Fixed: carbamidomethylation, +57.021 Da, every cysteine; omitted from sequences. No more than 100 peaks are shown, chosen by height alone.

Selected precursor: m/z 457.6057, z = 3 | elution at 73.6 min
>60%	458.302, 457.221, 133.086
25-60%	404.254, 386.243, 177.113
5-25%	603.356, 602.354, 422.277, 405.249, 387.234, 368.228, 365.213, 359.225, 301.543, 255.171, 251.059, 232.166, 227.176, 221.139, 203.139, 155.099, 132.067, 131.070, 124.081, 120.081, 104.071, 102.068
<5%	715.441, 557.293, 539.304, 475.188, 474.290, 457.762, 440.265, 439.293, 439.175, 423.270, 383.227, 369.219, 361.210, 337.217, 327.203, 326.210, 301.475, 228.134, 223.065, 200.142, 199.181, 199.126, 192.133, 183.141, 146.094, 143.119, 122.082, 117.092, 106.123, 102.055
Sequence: NLVTEVLGALEAK[Methyl]
Est. probability: 35%
Close rivals: other, probability 65%
Ions assigned: 232.166 = y2, 361.210 = y3, 474.290 = y4, 602.354 = y6, 715.441 = y7, 228.134 = b2, 327.203 = b3, 557.293 = b5, 143.119 = y1-H2O, 200.142 = a2, 102.055 = Imm-E, 603.356 = y6 13C

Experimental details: Organism(s): Homo sapiens. Recorded for this sample: material: kidney biopsy, formalin-fixed paraffin-embedded; clinical group: focal segmental glomerulosclerosis (children). The peptides come from proteins digested with trypsin. Data were collected with HCD fragmentation on Q Exactive HF.